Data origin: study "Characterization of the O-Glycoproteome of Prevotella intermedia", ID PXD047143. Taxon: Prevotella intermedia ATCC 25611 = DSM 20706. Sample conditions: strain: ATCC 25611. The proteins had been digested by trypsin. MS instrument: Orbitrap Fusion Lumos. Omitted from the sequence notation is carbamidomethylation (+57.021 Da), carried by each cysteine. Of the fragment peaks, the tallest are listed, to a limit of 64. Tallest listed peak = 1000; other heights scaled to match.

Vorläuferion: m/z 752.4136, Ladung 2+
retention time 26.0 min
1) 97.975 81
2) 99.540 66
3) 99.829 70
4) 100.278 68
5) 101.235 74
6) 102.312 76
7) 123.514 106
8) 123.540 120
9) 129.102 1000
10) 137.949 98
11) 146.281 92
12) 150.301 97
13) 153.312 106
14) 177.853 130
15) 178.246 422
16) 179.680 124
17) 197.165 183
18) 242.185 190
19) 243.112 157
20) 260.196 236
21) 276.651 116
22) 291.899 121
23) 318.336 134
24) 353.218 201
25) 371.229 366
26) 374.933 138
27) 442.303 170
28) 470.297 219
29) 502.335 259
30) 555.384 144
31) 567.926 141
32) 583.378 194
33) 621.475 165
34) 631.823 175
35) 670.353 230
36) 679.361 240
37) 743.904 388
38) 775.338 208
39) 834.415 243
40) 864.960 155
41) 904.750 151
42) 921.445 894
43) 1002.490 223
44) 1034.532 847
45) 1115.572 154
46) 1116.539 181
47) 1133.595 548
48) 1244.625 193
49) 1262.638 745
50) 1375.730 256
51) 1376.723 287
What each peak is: 260.196 = y2, 502.335 = y4, 834.415 = y7, 921.445 = y8, 1034.532 = y9, 1133.595 = y10, 1262.638 = y11, 631.823 = y11++, 1375.730 = y12, 242.185 = b2, 371.229 = b3, 470.297 = b4, 583.378 = b5, 1002.490 = b9, 1116.539 = b10, 1244.625 = b11, 679.361 = b12++, 129.102 = y1-H2O, 353.218 = b3-H2O, 670.353 = b12-H2O++, 442.303 = a4, 555.384 = a5, 743.904 = p-NH3++, 1376.723 = y12 isotope
Peptide: KLEVLSCGDNKLK
Confidence: secure, 99%
Theoretical neutral mass: 1502.8127 Da | Bonds covered: 10 of 12 | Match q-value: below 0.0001 | Neutral mass: 1502.813 Da | Order not fixed by the main ion series: C7-D9